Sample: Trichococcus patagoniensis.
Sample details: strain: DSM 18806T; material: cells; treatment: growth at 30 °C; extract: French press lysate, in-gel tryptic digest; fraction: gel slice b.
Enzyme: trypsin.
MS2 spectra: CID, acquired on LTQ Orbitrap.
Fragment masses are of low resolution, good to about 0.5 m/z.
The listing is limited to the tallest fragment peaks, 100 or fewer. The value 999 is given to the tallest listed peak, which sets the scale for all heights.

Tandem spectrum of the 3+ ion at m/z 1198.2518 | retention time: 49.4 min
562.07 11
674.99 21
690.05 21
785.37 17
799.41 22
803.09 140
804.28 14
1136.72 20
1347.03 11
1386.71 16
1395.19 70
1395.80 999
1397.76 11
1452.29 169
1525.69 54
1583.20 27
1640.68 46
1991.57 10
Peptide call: AIQDDFLPPTIGFQVADEGC(cam)DLDYIPNVGREK (uncertain)
Observed mass: 3591.734 Da
Annotation:
799.41,y7
1395.80,y25²⁺
1452.29,y26²⁺
1583.20,y28²⁺
1640.68,y29²⁺
690.05,b6
803.09,b7
804.28,b7 iso1